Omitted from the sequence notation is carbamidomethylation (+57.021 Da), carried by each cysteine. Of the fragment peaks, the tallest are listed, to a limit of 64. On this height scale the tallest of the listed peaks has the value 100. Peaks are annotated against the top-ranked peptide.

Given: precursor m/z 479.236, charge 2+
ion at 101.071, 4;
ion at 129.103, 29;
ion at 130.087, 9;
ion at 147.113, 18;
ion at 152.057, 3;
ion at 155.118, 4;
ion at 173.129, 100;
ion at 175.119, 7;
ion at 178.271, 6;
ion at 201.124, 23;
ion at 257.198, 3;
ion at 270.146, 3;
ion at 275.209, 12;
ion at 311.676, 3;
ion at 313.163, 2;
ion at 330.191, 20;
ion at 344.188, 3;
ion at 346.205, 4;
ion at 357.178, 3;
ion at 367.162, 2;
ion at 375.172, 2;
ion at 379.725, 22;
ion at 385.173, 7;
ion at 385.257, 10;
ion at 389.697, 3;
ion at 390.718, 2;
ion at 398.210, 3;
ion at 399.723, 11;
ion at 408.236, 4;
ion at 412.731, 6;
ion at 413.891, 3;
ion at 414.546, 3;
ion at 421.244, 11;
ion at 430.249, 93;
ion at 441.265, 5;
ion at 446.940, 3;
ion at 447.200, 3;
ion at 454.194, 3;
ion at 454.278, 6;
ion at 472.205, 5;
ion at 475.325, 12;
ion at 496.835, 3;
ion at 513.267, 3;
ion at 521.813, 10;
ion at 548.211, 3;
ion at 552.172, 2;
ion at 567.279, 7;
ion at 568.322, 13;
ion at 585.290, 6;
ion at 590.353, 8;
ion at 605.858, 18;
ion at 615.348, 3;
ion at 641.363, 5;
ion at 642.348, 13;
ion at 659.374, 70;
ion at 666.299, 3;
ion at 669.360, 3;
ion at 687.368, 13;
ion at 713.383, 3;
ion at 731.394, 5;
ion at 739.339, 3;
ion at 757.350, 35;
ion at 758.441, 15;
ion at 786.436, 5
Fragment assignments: y1 at 147.113, y2 at 275.209, y4 at 475.325, y5 at 590.353, y6 at 757.350, b2 at 201.124, y1-18 at 129.103, y1-17 at 130.087, y2-18 at 257.198, y6-98 at 659.374, y6-18 at 739.339, y6-98(2+) at 330.191, y7-98 at 758.441, y7-98(2+) at 379.725, b3-98 at 270.146, b4-98 at 385.173, b5-98 at 472.205, b5-18 at 552.172, b6-98 at 585.290, b7-98 at 713.383, a2 at 173.129, precursor-98(2+) at 430.249
Peptide: TVS[+79.9663]DSIKK
Est. probability: 0.99
Chemical formula: C37H69N10O17P
Bonds covered: 5 of 7

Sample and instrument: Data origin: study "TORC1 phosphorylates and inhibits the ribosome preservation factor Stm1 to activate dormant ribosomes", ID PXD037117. Organisms in this study: Saccharomyces cerevisiae and Homo sapiens. Recorded for this sample: extract: phosphopeptides (Fe(III)-IMAC enrichment). Spectra from Orbitrap Fusion Lumos.